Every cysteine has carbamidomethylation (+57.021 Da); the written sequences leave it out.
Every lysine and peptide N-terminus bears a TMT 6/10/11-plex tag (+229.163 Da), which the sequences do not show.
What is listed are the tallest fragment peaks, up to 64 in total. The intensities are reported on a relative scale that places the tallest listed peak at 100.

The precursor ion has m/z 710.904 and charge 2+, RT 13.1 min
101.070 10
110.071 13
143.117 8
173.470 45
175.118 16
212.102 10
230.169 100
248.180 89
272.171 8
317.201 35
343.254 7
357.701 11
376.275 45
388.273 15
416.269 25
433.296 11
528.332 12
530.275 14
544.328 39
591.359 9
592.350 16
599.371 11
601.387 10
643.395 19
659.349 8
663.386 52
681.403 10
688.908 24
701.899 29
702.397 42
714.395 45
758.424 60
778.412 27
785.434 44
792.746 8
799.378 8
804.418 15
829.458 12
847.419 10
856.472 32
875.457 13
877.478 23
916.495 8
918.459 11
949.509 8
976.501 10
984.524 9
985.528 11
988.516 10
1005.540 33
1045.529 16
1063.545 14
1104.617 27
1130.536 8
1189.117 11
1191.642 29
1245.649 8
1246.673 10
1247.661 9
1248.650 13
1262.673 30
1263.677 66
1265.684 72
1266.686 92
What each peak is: 376.275 = y1 +K | 592.350 = y3 +SE | 663.386 = y4 +A | 778.412 = y5 +D | 877.478 = y6 +V | 1005.540 = y7 +Q | 1104.617 = y8 +V | 317.201 = b1 +S | 416.269 = b2 +V | 544.328 = b3 +Q | 643.395 = b4 +V | 758.424 = b5 +D | 829.458 = b6 +A | 916.495 = b7 +S | 1045.529 = b8 +E | 988.516 = y7-NH3 | 388.273 = a2 | 701.899 = prec-H2O^2+ | 702.397 = prec-NH3^2+ | 101.070 = imm. Q | 230.169 = intact tag
Peptide: SVQVDASEK (almost certain, 99%)
Mods: only the fixed ones
Elemental formula: C55[13C]8H107N13[15N]2O21
Calculated mass: 1419.7975 Da
Backbone bonds with an ion: 8 of 8
Protein match: Putative actin binding protein (CTHT_0010480, G0S0L9)
Residues: 113-121
Taxon: Chaetomium thermophilum
Precursor neutral mass: 1419.793 Da
Specificity: one end was not made by the enzyme
Order not shown by the fragments: none

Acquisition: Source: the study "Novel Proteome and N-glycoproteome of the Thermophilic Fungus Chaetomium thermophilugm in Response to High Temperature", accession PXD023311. Taxonomy: Thermochaetoides thermophila. The sample: strain: CGMCC 3.17990; material: mycelium; medium: CCM medium; time: 3 days growth; temperature: 30, 50 and 55 °C mixed in one TMT set; fraction: 9. Proteins were proteolysed with trypsin. Instrument: Q Exactive Plus, HCD.